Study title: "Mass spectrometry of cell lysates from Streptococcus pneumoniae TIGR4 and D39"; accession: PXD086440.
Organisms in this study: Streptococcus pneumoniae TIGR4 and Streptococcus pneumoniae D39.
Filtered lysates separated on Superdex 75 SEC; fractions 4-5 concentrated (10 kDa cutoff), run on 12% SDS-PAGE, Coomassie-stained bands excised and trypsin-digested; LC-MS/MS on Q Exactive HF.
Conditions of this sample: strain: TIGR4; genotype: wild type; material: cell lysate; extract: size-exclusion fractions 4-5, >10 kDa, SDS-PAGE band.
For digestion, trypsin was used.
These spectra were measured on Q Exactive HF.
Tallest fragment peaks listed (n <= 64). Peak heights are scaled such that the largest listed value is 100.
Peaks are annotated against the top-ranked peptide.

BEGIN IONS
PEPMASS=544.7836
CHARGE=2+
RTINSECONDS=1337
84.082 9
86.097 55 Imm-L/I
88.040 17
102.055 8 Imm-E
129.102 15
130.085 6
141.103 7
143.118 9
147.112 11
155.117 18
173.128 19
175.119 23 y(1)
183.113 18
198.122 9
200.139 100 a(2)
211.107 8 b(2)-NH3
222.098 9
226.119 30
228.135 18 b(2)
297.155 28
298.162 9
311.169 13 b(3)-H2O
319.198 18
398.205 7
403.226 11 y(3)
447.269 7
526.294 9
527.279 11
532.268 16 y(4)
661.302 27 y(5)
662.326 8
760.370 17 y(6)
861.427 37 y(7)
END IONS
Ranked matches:
1. NLTVEEVER (prob. 0.50)
2. NITVEEVER (prob. 0.50)
The sequence fits with Ile and with Leu.